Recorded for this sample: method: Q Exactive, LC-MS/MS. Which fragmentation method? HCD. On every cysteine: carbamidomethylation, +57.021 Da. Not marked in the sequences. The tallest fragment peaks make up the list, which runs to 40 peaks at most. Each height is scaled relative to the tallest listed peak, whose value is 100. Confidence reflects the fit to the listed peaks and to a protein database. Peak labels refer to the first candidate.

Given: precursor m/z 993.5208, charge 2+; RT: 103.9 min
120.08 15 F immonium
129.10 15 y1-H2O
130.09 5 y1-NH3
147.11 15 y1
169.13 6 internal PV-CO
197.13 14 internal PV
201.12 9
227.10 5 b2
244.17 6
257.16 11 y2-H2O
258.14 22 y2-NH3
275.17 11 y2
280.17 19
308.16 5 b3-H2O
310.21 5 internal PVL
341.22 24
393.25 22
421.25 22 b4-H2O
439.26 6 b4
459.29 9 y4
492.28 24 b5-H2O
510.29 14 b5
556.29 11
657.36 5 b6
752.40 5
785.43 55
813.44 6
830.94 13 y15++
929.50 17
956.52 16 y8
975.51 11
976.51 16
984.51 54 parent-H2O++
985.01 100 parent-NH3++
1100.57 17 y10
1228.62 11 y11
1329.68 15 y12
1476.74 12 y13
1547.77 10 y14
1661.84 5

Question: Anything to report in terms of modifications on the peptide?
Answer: None to report.

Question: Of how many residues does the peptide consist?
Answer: The peptide is 18 residues long.

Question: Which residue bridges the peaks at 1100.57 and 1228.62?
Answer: The match is glutamine (Q): gap 128.05, residue mass 128.06.

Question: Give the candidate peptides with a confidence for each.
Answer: EPVLAFTQGSPERDALQK
Reliability: high
Other contenders: -